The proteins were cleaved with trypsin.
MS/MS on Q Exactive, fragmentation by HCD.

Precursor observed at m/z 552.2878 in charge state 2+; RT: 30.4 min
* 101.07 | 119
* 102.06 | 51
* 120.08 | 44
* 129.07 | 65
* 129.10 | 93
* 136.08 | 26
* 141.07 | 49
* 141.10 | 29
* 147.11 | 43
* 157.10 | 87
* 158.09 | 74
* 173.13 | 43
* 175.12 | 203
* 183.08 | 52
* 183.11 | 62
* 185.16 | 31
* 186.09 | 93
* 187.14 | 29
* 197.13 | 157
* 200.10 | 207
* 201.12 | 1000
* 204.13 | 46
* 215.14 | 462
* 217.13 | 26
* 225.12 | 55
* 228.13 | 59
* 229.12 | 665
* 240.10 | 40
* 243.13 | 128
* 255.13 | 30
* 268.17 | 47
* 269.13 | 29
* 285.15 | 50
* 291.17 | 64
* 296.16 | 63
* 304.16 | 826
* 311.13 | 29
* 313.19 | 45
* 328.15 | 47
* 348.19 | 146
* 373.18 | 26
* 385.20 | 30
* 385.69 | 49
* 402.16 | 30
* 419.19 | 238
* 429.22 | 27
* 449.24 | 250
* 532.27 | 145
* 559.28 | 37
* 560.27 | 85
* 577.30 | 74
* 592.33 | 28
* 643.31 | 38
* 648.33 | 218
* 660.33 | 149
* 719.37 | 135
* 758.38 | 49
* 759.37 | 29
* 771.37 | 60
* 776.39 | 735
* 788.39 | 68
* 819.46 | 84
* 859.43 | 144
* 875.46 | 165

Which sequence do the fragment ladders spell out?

At charge 2+, a precursor m/z of 552.2878 gives a neutral mass of 1102.561 Da.

From the C-terminus, the y series, with water plus one proton (19.018) as its origin:
y1 147.11: +128.09 = K
y2 204.13: +57.02 = G
y3 291.17: +87.04 = S
y4 348.19: +57.02 = G
y5 449.24: +101.05 = T
y6 577.30: +128.06 = Q
y7 648.33: +71.03 = A
y8 719.37: +71.04 = A
y9 776.39: +57.02 = G
y10 875.46: +99.07 = V
Last y ion to MH+: 228.11 = a gap that fits D + L/I, or E + V, or M + P (order open)

b-ion series, N-terminus onward, starting at 1.007 (a proton):
b2 229.12: +228.11 = a gap that fits D + L/I, or E + V, or M + P (order open)
b4 385.20: +156.08 = a gap that fits G + V (order open)

That gives [228.11 Da]VGAAQTGSGK; these steps do not settle the rest.

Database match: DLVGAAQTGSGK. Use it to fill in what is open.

The gap of 228.11 is DL, calculated 228.111.
The whole peptide comes to 1102.562 Da, against 1102.561 measured.

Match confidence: 99%
Fragment assignments: 101.07 is Imm-Q; 129.07 is internal-GA; 129.10 is y1-H2O; 147.11 is y1; 157.10 is internal-VG; 200.10 is internal-AQ; 201.12 is a2; 204.13 is y2; 228.13 is internal-VGA; 229.12 is b2; 291.17 is y3; 348.19 is y4; 385.20 is b4; 449.24 is y5; 559.28 is y6-H2O; 560.27 is y6-NH3; 577.30 is y6; 648.33 is y7; 719.37 is y8; 758.38 is y9-H2O; 759.37 is y9-NH3; 776.39 is y9; 875.46 is y10